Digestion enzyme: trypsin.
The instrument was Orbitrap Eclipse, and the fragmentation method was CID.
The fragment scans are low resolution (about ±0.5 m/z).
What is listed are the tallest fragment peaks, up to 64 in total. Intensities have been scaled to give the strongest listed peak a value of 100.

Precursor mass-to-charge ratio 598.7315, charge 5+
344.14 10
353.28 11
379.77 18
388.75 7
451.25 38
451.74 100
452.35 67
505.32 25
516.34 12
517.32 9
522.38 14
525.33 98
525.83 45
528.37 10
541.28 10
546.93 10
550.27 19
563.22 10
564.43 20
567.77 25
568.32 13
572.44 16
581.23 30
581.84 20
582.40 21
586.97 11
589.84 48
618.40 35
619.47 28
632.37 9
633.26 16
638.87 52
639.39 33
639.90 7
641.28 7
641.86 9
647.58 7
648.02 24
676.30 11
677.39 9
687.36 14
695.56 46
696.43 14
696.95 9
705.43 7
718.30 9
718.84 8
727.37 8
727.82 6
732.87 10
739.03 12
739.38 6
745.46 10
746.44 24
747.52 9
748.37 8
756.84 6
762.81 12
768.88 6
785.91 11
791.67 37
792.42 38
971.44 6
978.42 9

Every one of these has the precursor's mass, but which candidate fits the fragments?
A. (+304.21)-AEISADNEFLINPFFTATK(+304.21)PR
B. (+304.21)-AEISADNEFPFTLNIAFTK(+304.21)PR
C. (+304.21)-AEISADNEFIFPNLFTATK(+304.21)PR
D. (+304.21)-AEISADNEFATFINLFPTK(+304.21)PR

(+304.21)-AEISADNEFATFINLFPTK(+304.21)PR, option D.

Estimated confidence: 99%
Peak identities: b5++ 388.75, b2+ 505.32, y6++ 525.33, y11+++ 546.93, b3+ 618.40, y8++ 638.87, b9++ 641.28, b4-H2O+ or y3-NH3+ 687.36, y9++ 695.56, b4+ 705.43, b11++ 727.37, y16+++ 739.03, y10++ 768.88, y18+++ 791.67